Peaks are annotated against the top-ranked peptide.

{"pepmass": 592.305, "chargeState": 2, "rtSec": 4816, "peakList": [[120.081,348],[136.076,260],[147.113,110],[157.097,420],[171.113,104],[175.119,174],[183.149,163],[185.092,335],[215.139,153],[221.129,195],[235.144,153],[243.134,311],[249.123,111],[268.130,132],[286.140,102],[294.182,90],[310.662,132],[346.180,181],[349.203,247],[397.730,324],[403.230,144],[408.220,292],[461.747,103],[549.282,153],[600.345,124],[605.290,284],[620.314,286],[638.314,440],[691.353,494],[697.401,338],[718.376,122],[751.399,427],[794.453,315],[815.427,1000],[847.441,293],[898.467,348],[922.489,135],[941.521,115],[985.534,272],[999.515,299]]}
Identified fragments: 120.081: imm. F | 147.113: y1 | 157.097: a2 | 185.092: b2 | 268.130: b3-H2O | 286.140: b3 | 294.182: y2 | 408.220: y3 | 638.314: y5 | 751.399: y6 | 898.467: y7 | 999.515: y8
Suggested sequence: SPTFITENFK (99%)
Molecular formula: C55H82N12O17 | Theoretical neutral mass: 1182.5921 Da | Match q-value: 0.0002 | Observed mass: 1182.595 Da

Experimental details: The protein sample was treated with trypsin for digestion. Fragmented using HCD.